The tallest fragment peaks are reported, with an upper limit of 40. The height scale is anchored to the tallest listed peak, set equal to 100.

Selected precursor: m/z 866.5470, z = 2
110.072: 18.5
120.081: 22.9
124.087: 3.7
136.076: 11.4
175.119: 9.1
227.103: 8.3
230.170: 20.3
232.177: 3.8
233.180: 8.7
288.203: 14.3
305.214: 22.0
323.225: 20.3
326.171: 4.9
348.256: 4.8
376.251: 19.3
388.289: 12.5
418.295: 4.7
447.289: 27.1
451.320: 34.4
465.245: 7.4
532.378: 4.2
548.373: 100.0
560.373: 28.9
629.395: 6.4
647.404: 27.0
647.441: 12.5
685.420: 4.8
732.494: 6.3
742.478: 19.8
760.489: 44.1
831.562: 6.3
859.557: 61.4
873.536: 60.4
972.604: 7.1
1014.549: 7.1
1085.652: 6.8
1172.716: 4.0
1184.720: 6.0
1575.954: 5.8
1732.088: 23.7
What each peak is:
451.320 → y1
548.373 → y2
647.441 → y3
873.536 → y5
972.604 → y6
1172.716 → y8
376.251 → b1
447.289 → b2
560.373 → b3
647.404 → b4
760.489 → b5
859.557 → b6
1085.652 → b8
1184.720 → b9
629.395 → b4-H2O
742.478 → b5-H2O
348.256 → a1
532.378 → a3
732.494 → a5
831.562 → a6
1732.088 → parent
227.103 → int PE
326.171 → int VPE
305.214 → cleaved tag
Top candidate: [+304.2071]-AAISLVPEVPK[+304.2071] (99%)
Mods: a TMTpro tag on the N-terminus and a TMTpro tag on K11 | Molecular formula: C68[13C]14H140N14[15N]4O21 | Share of listed intensity explained: 76% | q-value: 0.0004 | From protein: VPS35 endosomal protein-sorting factor-like (LOC103054124, A0A9F3QTG4)

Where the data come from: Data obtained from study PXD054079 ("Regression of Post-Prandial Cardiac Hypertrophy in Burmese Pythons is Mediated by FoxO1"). Sample source (organism): Python bivittatus. Experimental condition: material: heart ventricle tissue; mixed: pooled feeding timepoints (TMT multiplex). Protein cleavage by trypsin. Mass spectrometer: Q Exactive HF-X. Fragments with a clear isotope pattern were recalculated as singly charged ions.